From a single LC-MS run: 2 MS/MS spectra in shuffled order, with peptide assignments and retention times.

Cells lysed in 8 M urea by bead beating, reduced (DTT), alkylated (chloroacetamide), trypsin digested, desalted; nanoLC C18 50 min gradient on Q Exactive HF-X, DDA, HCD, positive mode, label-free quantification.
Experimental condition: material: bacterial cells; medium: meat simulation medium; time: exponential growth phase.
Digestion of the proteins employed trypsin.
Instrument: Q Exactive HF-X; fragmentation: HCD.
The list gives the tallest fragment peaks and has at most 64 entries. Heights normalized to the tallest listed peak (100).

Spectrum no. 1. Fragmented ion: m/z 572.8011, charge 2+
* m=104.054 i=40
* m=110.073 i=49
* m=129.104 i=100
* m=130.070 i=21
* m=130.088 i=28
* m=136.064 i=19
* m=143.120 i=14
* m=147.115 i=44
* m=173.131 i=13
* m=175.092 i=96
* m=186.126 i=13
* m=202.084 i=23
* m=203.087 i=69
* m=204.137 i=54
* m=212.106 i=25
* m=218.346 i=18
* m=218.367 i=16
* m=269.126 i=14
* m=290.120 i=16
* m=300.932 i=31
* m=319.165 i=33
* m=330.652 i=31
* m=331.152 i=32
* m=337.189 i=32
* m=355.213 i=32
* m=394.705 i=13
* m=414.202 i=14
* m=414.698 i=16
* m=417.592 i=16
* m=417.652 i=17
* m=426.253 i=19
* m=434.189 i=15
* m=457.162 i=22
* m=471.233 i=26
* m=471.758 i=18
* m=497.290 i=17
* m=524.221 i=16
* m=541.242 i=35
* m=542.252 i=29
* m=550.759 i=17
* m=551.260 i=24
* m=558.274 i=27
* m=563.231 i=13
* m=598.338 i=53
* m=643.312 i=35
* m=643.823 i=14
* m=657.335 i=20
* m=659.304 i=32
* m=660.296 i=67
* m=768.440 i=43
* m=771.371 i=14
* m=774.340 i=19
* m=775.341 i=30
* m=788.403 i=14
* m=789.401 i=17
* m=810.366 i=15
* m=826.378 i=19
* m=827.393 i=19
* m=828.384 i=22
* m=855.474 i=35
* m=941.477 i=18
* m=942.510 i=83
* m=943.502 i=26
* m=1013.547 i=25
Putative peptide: MASSGLTAAHAK
Estimated probability: 0.99
Peak annotations: 104.054 (imm(M)), 110.073 (imm(H)), 129.104 (y1-H2O+), 130.088 (y1-NH3+), 147.115 (y1+), 175.092 (a2+), 203.087 (b2+), 290.120 (b3+), 355.213 (y3+), 426.253 (y4+), 471.758 (y10++), 497.290 (y5+), 598.338 (y6+), 768.440 (y8+), 855.474 (y9+), 942.510 (y10+), 1013.547 (y11+)
Eluted at 25.5 min

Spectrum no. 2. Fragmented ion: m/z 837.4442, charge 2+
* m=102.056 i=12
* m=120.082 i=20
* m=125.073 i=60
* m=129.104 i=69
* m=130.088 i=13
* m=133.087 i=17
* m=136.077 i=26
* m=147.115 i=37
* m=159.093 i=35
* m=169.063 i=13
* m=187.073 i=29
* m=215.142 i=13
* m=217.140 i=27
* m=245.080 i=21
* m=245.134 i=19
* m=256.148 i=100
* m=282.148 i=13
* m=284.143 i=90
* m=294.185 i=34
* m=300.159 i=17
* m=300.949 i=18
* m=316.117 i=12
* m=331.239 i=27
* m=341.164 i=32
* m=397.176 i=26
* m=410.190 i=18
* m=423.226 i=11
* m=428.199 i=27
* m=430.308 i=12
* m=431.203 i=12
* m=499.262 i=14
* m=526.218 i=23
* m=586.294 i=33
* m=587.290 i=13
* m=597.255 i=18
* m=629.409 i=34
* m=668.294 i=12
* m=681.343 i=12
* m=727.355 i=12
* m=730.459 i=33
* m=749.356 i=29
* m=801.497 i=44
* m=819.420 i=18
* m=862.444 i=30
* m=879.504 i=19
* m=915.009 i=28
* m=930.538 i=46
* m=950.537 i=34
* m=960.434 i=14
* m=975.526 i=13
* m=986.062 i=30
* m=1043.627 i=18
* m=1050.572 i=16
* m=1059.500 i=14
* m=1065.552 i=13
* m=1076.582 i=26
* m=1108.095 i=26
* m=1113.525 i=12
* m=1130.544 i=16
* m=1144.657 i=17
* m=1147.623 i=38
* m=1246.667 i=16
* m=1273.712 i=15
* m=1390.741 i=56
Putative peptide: PWGSVATILYYEFK
Estimated probability: 0.99
Peak annotations: 102.056 (imm(E)), 120.082 (imm(F)), 129.104 (y1-H2O+), 130.088 (y1-NH3+), 136.077 (imm(Y)), 147.115 (y1+), 159.093 (imm(W)), 215.142 (int TI), 256.148 (a2+), 284.143 (b2+), 294.185 (y2+), 341.164 (b3+), 410.190 (b4-H2O+), 423.226 (y3+), 428.199 (b4+), 586.294 (y4+), 681.343 (b7-H2O+), 749.356 (y5+), 862.444 (y6+), 975.526 (y7+), 1076.582 (y8+), 1147.623 (y9+), 1246.667 (y10+), 1390.741 (y12+)
Eluted at 65.1 min